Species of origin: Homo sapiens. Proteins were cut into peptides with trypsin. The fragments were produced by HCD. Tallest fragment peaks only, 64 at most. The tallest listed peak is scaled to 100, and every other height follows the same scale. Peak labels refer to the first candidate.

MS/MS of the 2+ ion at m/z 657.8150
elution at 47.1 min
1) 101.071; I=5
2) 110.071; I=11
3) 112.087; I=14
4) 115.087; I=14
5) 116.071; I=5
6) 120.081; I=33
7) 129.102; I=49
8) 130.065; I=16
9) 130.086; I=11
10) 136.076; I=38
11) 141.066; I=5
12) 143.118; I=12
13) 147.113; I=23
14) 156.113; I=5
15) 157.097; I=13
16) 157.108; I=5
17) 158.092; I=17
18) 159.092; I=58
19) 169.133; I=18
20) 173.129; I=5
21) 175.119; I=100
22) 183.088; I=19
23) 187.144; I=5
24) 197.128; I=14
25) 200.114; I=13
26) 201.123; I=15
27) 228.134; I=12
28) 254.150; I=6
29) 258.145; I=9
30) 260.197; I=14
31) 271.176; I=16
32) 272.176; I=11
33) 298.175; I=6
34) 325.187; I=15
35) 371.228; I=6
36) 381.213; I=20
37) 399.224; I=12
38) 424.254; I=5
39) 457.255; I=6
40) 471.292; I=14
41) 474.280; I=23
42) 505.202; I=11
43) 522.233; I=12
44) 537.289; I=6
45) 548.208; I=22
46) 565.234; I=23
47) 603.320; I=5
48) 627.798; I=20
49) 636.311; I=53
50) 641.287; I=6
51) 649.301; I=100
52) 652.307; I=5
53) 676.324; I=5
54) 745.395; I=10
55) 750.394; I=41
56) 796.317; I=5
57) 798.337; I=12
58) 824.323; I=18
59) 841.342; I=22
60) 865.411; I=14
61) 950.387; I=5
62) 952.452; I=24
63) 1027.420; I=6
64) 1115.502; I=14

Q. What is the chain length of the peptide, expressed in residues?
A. Peptide length = 9 residues.

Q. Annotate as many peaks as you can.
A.
  112.087 immonium R-NH3
  120.081 immonium F
  136.076 immonium Y
  157.108 y1-H2O
  158.092 y1-NH3
  159.092 immonium W
  175.119 y1
  200.114 b1
  271.176 y2-NH3
  457.255 y3-NH3
  474.280 y3
  505.202 b7-H2O^2+
  548.208 b4-NH3
  565.234 b4
  603.320 y4
  649.301 p-NH3^2+
  750.394 y5
  824.323 b6-NH3
  841.342 b6
  865.411 y6
  952.452 y7
  1027.420 b7
  1115.502 y8

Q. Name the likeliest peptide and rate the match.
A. (carb)-RYSDFEWLR [99%]

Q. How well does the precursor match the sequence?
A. The calculated value is m/z 657.8149, and the resulting error is +0.1 ppm.

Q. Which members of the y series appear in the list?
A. y1, y3, y4, y5, y6, y7 and y8.